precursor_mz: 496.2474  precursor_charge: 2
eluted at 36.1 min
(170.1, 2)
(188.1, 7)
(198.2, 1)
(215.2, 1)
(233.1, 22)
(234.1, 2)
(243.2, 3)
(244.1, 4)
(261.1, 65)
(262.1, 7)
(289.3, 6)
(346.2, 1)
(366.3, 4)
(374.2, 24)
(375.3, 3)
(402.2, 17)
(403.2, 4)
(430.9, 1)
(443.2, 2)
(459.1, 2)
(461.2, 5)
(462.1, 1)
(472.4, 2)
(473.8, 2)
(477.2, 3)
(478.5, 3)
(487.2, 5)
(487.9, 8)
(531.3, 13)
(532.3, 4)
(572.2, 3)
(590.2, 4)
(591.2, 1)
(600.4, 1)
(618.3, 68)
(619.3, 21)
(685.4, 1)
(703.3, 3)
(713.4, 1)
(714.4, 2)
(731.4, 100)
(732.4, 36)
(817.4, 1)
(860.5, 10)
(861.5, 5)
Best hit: MEISELNR
Estimated probability: 99%
Calculated monoisotopic mass: 990.4804 Da | Precursor error: -0.2 ppm | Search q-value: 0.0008 | Order not shown by the fragments: N7-R8
Peak labels:
- 289.3: y2 +NR
- 402.2: y3 +L
- 531.3: y4 +E
- 618.3: y5 +S
- 731.4: y6 +I
- 366.3: y6++
- 860.5: y7 +E
- 261.1: b2 +ME
- 374.2: b3 +I
- 461.2: b4 +S
- 590.2: b5 +E
- 703.3: b6 +L
- 243.2: b2-H2O
- 443.2: b4-H2O
- 572.2: b5-H2O
- 233.1: a2
- 346.2: a3
- 487.2: precursor-H2O++
- 375.3: b3 isotope
- 403.2: y3 isotope
- 462.1: b4 isotope
- 532.3: y4 isotope
- 591.2: b5 isotope
- 619.3: y5 isotope
- 732.4: y6 isotope
- 861.5: y7 isotope

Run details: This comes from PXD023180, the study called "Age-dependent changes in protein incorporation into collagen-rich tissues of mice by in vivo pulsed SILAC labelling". The analysed material came from Mus musculus. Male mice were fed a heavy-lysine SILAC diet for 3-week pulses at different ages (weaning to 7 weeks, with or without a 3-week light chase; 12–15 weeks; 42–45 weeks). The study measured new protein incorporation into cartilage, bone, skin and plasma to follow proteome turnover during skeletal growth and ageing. The sample: treatment: pulsed SILAC heavy lysine diet. The proteins had been digested by trypsin. Fragmentation type: CID. Low-resolution MS/MS; allow 0.5 m/z on fragment masses.